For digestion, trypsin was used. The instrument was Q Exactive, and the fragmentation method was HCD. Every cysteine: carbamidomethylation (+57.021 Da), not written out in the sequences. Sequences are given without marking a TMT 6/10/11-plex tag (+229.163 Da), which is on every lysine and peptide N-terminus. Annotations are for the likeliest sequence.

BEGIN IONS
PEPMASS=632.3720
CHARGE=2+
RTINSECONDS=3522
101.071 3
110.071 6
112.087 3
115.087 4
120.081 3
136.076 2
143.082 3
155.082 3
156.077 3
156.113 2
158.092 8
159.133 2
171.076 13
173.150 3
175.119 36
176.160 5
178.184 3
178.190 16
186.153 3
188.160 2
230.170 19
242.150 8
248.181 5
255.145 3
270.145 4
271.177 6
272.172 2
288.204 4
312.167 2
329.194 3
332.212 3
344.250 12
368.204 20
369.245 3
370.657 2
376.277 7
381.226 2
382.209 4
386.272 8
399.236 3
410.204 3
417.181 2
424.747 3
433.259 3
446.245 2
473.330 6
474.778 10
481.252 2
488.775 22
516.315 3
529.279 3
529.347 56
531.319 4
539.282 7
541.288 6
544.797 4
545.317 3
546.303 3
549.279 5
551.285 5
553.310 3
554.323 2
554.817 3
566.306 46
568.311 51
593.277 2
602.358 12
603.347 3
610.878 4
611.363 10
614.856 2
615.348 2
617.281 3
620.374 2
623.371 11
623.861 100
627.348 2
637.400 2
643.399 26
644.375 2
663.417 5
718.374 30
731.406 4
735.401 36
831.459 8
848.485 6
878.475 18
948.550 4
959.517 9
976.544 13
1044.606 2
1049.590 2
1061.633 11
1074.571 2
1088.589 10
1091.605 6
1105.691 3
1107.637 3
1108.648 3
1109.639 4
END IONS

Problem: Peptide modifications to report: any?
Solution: No, none to report.

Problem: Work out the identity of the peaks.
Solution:
y1+ +R 175.119
y2+ +I 288.204
y4+ +IQ 529.347
y5+ +D 644.375
y6+ +S 731.406
y7+ +F 878.475
b1+ +R 386.272
b3+ +FS 620.374
b4+ +D 735.401
b4++ 368.204
b5+ +I 848.485
b5++ 424.747
b6+ +Q 976.544
b6++ 488.775
b7++ +I 545.317
y1-NH3+ 158.092
y2-NH3+ 271.177
y3-NH3+ 399.236
y5-NH3+ 627.348
b2-NH3+ 516.315
b3-H2O+ 602.358
b3-NH3+ 603.347
b4-NH3+ 718.374
b5-NH3+ 831.459
b6-NH3+ 959.517
a6+ 948.550
precursor-H2O++ 623.371
precursor-NH3++ 623.861
int IQ 242.150
Q immonium 101.071
R-NH3 immonium 112.087
F immonium 120.081
cleaved tag 230.170

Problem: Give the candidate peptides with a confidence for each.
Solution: RFSDIQIR
Assignment confidence: high

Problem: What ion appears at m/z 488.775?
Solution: m/z 488.775 is identified as b6++, representing the first 6 residues (RFSDIQ), charge 2+.

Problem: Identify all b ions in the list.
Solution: b1, b3, b4, b5, b6 and b7.

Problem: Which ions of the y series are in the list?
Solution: y1, y2, y4, y5, y6 and y7.